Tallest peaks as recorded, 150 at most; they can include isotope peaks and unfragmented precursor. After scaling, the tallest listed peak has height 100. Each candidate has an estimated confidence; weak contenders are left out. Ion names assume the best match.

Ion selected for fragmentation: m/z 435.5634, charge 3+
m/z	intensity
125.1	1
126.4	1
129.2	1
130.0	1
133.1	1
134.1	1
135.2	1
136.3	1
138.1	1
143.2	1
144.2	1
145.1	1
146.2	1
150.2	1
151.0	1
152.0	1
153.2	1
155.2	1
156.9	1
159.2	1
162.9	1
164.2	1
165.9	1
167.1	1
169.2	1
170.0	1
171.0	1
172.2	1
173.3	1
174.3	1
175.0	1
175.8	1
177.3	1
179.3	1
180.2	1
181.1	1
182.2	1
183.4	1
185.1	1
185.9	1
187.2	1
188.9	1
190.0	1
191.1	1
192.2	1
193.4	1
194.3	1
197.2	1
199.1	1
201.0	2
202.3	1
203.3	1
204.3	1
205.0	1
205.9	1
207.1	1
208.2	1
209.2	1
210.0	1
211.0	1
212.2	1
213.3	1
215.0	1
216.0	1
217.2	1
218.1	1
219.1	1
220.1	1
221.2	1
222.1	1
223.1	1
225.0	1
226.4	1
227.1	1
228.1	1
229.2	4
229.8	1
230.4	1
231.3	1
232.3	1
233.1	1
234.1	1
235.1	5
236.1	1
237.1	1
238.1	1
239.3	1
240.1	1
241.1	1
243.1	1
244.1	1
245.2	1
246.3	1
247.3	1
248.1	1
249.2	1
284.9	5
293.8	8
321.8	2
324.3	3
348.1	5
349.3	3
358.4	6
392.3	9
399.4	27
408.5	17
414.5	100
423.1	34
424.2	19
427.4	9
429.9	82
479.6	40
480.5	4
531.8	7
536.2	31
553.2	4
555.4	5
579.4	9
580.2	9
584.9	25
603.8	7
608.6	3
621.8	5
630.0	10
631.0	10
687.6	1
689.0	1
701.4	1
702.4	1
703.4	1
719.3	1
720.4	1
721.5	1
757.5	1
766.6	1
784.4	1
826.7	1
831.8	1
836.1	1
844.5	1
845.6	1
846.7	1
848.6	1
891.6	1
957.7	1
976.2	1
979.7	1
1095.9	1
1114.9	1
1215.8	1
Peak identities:
| m/z | ion |
|---|---|
| 229.2 | y4^2+ |
| 293.8 | y5^2+ |
| 358.4 | y6^2+ |
| 423.1 | y7^2+ |
| 479.6 | y8^2+ |
| 536.2 | y9^2+ |
| 579.4 | y10^2+ |
| 235.1 | b2 |
| 348.1 | b3 |
| 284.9 | y5-H2O^2+ |
| 429.9 | precursor-H2O^3+ |
Likeliest peptide: M(+15.99)SLIEEEGSK(+4.03)R(+6.02)
Confidence: almost certain, 99%
Other candidates: none
Formula: C46[13C]6H87[2H]4N15O21S
Calculated mass: 1303.6687 Da
Error: -0.3 ppm
Intensity explained: 42%
Bond coverage: 7 of 10
Protein match: Glycogen phosphorylase, liver form (PYGL, P06737)
Observed mass: 1303.668 Da
Residues the ladder does not order: G8-R11

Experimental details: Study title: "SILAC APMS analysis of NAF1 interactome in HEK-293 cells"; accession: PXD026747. The sample was taken from Homo sapiens. Conditions of this sample: strain: Flp-In T-REx 293; material: cells; time: 3 h induction. Cleaved with trypsin. Run on LTQ Orbitrap Elite. Expect fragment mass errors of up to 0.5 m/z.